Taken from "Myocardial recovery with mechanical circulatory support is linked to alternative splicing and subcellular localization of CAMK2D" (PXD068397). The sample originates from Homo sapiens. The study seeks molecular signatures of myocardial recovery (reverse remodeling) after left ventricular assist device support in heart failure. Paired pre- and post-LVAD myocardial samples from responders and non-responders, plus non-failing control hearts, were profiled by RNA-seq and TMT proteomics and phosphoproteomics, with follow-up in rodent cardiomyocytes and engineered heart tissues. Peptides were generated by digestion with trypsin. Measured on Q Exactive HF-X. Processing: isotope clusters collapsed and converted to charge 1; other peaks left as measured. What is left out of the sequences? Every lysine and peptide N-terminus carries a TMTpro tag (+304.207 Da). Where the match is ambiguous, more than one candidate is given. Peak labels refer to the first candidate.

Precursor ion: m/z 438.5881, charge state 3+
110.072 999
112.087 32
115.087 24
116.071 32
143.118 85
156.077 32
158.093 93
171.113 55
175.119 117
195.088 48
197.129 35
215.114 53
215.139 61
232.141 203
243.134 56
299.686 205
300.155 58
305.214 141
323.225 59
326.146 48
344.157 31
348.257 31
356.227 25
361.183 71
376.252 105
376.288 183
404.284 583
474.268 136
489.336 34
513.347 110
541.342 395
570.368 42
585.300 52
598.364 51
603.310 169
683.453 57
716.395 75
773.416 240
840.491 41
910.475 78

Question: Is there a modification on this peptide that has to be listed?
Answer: No, none to report.

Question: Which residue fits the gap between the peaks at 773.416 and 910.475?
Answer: The interval measures 137.059 and matches histidine (H), residue mass 137.059.

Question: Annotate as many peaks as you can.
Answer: 175.119: y1 +R | 232.141: y2 +G | 361.183: y3 +E | 474.268: y4 +I | 603.310: y5 +E | 716.395: y6 +L | 773.416: y7 +G | 910.475: y8 +H | 404.284: b1 +V | 541.342: b2 +H | 598.364: b3 +G | 299.686: b3^2 | 356.227: b4^2 +L | 840.491: b5 +E | 158.093: y1-NH3 | 215.114: y2-NH3 | 344.157: y3-NH3 | 585.300: y5-H2O | 376.288: a1 | 513.347: a2 | 570.368: a3 | 143.118: internal-GL-CO | 171.113: internal-GL | 195.088: internal-HG | 215.139: internal-LE-CO | 243.134: internal-LE | 300.155: internal-GLE | 110.072: H immonium | 112.087: R-NH3 immonium | 305.214: cleaved tag

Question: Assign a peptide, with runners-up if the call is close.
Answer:
- VHGLEIEGR: 0.99

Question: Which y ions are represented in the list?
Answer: y1, y2, y3, y4, y5, y6, y7 and y8.

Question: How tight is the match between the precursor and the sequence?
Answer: The error is +0.1 ppm relative to the theoretical m/z of 438.5881.

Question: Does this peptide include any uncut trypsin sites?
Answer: None.

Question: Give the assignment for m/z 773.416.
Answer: The ion y7 gives the peak at m/z 773.416; it corresponds to the last 7 residues (GLEIEGR), charge 1+.